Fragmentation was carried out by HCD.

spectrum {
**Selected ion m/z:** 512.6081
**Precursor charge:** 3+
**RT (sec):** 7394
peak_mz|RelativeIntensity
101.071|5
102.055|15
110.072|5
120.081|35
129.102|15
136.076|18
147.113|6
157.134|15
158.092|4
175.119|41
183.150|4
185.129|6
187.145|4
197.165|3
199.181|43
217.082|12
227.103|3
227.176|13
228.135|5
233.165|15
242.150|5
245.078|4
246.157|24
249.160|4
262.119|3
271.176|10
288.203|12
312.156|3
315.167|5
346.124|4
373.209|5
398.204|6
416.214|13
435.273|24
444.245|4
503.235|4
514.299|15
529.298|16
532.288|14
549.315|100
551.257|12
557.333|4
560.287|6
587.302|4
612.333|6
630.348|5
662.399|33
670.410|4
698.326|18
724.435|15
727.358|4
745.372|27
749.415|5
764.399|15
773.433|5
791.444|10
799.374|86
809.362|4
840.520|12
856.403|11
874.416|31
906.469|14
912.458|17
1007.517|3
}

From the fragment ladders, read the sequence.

A neutral mass of 1534.802 Da follows from the precursor at m/z 512.6081 with charge 3+.

y series, C-terminal residue first, counted from water plus a proton (19.018):
y1 175.119: +156.101 = R
y2 288.203: +113.084 = L/I
y3 435.273: +147.070 = F
y4 549.315: +114.042 = N
y5 662.399: +113.084 = L/I
y6 791.444: +129.045 = E
y7 906.469: +115.025 = D
y8 1007.517: +101.048 = T
From the final y ion to the whole peptide (MH+): 528.29 = a gap of unknown composition

From a start of one proton (1.007), the b ions read from the N-terminal end:
b? 315.167: +314.160 = a mass that would fit K + W
b? 416.214: +101.047 = T
b? 529.298: +113.084 = L/I
b? 630.348: +101.050 = T
b? 745.372: +115.024 = D
b? 874.416: +129.044 = E

Reading, N- to C-terminus: {314.160}TLTDELNFLR (unresolved stretches are given as masses). I and L are not distinguished.

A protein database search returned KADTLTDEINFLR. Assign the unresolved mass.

The gap of 314.160 is KAD, calculated 314.159.
Calculated mass 1534.799 Da; observed 1534.802 Da.

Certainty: secure
Peaks accounted for:
y1 175.119
y2 288.203
y3 435.273
y4 549.315
y5 662.399
y6 791.444
y7 906.469
y8 1007.517
b3 315.167
b4 416.214
b5 529.298
b6 630.348
b7 745.372
b8 874.416
y1-NH3 158.092
y2-NH3 271.176
y4-NH3 532.288
y6-H2O 773.433
b4-H2O 398.204
b6-H2O 612.333
b7-H2O 727.358
b8-H2O 856.403
int. DT 217.082
int. IN 228.135
int. DE 245.078
int. NF 262.119
int. TDE 346.124
immonium E 102.055
immonium F 120.081